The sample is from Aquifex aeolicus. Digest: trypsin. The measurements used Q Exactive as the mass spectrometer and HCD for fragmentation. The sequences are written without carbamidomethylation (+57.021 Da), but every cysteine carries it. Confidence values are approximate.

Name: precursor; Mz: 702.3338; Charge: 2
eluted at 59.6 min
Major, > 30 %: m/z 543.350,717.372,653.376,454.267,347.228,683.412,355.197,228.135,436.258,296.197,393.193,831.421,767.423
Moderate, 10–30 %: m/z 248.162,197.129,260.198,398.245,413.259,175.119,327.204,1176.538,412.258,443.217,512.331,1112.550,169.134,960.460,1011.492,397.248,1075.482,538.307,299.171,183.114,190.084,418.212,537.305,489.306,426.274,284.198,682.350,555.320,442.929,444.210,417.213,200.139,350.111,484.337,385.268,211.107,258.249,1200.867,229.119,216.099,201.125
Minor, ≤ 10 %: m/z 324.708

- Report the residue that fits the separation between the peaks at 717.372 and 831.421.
  The peaks are 114.049 apart, matching asparagine (N) with residue mass 114.043.

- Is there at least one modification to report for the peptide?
  Yes. On the peptide: oxidation on M11.

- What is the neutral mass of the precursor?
  By the relation M = (m/z − 1.00728) × 2, M is 1402.653 Da.

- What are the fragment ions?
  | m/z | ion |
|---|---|
| 175.12 | y1 |
| 393.19 | y3 |
| 717.37 | y6 |
| 831.42 | y7 |
| 960.46 | y8 |
| 1075.48 | y9 |
| 1176.54 | y10 |
| 228.14 | b2 |
| 444.21 | b4 |
| 653.38 | y6-CH4SO |
| 767.42 | y7-CH4SO |
| 1011.49 | y9-CH4SO |
| 211.11 | b2-NH3 |
| 200.14 | a2 |
| 299.17 | internal NIA |

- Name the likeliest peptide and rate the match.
  LNTDENPNIAM[+15.9949]R (very high, 99%)